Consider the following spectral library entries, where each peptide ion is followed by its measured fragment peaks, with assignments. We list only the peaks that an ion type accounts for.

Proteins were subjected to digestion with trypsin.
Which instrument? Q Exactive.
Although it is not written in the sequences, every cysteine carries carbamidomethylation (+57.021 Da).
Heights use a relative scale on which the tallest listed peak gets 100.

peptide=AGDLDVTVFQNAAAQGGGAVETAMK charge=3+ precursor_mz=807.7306
186.087 9 internal NA
200.103 10 internal AQ
243.109 9 internal QN
244.093 27 b3
276.134 14 internal FQ
329.181 11 a4
357.178 9 b4
390.179 9 internal FQN
450.240 16 y4
454.197 10 b5-H2O
461.216 11 internal FQNA
472.203 22 b5
515.755 21 y11-H2O++
571.273 27 b6
579.285 21 y5
654.312 13 b7-H2O
672.319 14 b7
678.351 16 y6
753.374 22 b8-H2O
771.384 16 b8
863.432 32 y9
920.454 100 y10
1030.510 9 y11-H2O
1031.488 29 y11-NH3
1048.516 28 y11
1119.553 37 y12
1190.588 17 y13
1231.606 9 b12
1375.667 9 y15
Confidence: near certain, 99%

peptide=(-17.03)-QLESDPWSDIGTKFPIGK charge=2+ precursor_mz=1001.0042
147.113 8 y1
186.124 8 y2-H2O
197.129 13 a2
204.135 48 y2
225.124 22 b2
256.145 40 internal PW-CO
284.140 28 internal PW
317.219 8 y3
354.166 31 b3
371.170 12 internal PWS
414.272 78 y4
486.200 40 internal SDPW
538.217 12 b5-H2O
556.226 13 b5
561.341 28 y5
599.282 9 internal PWSDI
653.281 14 b6
689.435 10 y6
723.395 100 y13++
790.489 8 y7
839.356 10 b7
847.507 44 y8
960.593 23 y9
1075.619 18 y10
1162.650 46 y11
1348.742 10 y12
1445.780 32 y13
1587.738 13 b14
Confidence: near certain, 99%

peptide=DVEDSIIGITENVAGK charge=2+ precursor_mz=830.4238
129.103 13 y1-H2O
147.113 10 y1
187.109 45 a2
201.124 7 internal SI
204.135 14 y2
215.104 33 b2
245.077 7 internal ED
275.173 23 y3
314.100 17 internal EDS-H2O
332.109 10 internal EDS
344.147 19 b3
374.244 7 y4
459.175 16 b4
488.286 12 y5
528.195 34 b5-H2O
546.207 23 b5
617.328 11 y6
641.281 21 b6-H2O
659.290 9 b6
718.376 38 y7
888.483 100 y9
1001.566 73 y10
1114.657 11 y11
1201.694 8 y12
1316.713 8 y13
Confidence: near certain, 99%

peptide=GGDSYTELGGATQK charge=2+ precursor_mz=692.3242
115.051 21 b2
129.103 17 y1-H2O
136.077 20 Imm-Y
147.114 19 y1
230.078 24 b3
299.101 15 b4-H2O
317.110 23 b4
376.221 23 y3
504.279 19 y5
561.301 77 y6
803.429 38 y8
904.477 100 y9
1067.538 26 y10
Confidence: near certain, 99%

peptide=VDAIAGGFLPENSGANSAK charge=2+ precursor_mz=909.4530
215.104 10 b2
258.147 7 a3
286.141 46 b3
300.155 7 internal DAI
371.232 9 a4
399.226 5 b4
634.317 8 y7
748.362 8 y8
957.438 8 y10-NH3
974.456 100 y10
1087.555 21 y11
1291.638 8 y13
1348.653 35 y14
1419.698 25 y15
1420.697 26 y15 M+1
Confidence: near certain, 99%